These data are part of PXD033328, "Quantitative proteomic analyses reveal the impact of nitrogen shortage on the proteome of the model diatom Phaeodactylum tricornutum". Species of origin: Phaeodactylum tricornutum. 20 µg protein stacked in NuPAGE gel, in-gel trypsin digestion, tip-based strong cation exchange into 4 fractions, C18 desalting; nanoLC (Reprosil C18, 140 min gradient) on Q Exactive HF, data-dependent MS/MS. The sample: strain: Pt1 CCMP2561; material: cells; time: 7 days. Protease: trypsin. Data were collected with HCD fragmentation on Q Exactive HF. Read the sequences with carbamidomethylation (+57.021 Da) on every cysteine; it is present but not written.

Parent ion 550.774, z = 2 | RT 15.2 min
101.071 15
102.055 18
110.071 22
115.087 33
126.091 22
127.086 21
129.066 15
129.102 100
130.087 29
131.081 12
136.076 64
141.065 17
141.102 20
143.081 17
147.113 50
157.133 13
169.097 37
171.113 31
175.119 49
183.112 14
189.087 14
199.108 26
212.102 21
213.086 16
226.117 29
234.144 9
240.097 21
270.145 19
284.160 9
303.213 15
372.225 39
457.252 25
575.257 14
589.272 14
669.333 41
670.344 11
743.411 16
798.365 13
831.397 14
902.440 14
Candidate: TPALEGCPQK
How sure: 99%
Mods: only the fixed ones
Elemental formula: C46H77N13O16S
From protein: Ribosomal protein S12 (rps12, F1DGN9)
Organism: Phaeodactylum tricornutum
Order not fixed by the main ion series: T1-P2, L4-E5, G6-C7, P8-Q9
Peak identities: {"Q immonium": 101.071, "E immonium": 102.055, "y(1)-H2O": 129.102, "y(1)-NH3": 130.087, "y(1)": 147.113, "a(2)": 171.113, "b(2)": 199.108, "b(3)": 270.145, "y(3)": 372.225, "y(5)": 589.272, "y(7)": 831.397, "y(8)": 902.440}